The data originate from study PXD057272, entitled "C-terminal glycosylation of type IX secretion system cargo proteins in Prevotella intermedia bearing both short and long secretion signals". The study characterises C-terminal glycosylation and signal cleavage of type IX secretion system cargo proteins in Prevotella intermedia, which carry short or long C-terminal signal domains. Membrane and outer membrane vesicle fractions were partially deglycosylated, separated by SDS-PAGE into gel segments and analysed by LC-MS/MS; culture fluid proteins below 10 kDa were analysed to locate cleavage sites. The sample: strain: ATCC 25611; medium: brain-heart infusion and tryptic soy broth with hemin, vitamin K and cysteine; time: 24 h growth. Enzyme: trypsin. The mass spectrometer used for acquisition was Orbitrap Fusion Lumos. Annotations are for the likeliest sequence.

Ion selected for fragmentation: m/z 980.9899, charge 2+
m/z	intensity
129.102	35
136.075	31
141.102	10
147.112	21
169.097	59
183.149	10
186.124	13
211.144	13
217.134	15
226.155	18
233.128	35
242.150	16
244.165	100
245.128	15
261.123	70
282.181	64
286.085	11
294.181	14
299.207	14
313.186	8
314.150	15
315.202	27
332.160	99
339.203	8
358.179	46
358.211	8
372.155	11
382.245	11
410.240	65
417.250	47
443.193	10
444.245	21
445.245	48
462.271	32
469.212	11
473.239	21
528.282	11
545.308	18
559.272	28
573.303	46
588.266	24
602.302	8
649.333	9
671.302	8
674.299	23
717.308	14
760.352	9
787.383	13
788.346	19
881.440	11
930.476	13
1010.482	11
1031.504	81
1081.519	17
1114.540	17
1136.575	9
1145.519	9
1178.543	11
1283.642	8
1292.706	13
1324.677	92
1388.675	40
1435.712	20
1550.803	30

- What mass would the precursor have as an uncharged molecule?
  1959.965 Da = 2 × (m/z − 1.00728).

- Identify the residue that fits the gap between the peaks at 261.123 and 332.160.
  The match is alanine (A): gap 71.037, residue mass 71.037.

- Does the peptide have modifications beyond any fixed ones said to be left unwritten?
  Yes, it carries oxidation on M8.

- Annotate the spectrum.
  y1+ at 147.112, y2+ at 244.165, y3+ at 315.202, y4+ at 444.245, y5+ at 559.272, y6+ at 674.299, y7+ at 787.383, y9+ at 1031.504, y10+ at 1178.543, y12+ at 1388.675, b2+ at 261.123, b3+ at 332.160, b4+ at 445.245, b5+ at 573.303, b8+ at 930.476, y1-H2O+ at 129.102, y2-H2O+ at 226.155, y10-CH4SO+ at 1114.540, y12-CH4SO+ at 1324.677, b3-H2O+ at 314.150, a2+ at 233.128, a4+ at 417.250, a5+ at 545.308, internal PA-CO at 141.102, internal PA at 169.097, internal PL-CO at 183.149, internal PL at 211.144, internal PF-CO at 217.134, internal LQ at 242.150, internal PF at 245.128, internal PAL at 282.181, internal ALQ at 313.186, internal LQP at 339.203, internal PLM[+15.9949] at 358.179, internal PFI at 358.211, internal PALQ at 410.240, internal PFID at 473.239, internal PFIDD at 588.266, internal PLM[+15.9949]PF at 602.302, internal PFIDDE at 717.308, immonium Y at 136.075

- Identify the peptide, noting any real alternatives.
  YPALQPLM[+15.9949]PFIDDEAPK (99%)

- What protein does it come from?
  Uncharacterized protein (CTM46_05845, A0A2D3LK99), residues 394 to 410 (not unique: other genes encoding it, 13).